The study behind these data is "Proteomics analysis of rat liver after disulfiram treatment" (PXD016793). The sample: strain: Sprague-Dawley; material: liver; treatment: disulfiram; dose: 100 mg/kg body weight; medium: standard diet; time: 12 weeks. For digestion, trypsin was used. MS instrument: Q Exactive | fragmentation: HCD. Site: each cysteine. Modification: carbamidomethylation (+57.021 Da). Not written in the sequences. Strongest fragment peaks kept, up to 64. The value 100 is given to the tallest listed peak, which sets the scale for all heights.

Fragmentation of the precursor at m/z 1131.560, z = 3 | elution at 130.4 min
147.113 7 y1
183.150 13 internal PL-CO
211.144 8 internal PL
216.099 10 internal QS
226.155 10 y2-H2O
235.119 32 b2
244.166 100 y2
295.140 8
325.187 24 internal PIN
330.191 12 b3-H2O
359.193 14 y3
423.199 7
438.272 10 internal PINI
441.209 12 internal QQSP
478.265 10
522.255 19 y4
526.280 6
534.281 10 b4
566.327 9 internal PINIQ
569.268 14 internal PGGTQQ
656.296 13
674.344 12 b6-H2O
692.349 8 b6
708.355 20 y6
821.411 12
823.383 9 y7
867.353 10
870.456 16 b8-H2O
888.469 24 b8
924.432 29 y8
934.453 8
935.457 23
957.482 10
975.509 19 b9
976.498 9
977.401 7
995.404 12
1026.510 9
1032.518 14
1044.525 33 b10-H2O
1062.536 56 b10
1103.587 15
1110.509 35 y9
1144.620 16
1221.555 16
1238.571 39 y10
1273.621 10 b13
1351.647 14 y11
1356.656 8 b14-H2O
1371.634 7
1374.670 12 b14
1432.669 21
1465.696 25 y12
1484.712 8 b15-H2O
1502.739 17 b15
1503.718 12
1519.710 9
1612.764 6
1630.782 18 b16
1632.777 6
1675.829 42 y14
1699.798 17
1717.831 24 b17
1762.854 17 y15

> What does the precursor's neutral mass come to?
Take the m/z, subtract 1.00728, multiply what remains by 3, and you get 3391.658 Da.

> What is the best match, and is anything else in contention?
1. HPLWTGPVSSPGGTQQSPINIQWTDSVYDPK (firm)

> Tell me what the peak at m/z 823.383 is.
m/z 823.383 is due to y7, that is, the last 7 residues (DSVYDPK), charge 1+.

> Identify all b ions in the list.
b2, b4, b6, b8, b9, b10, b13, b14, b15, b16 and b17.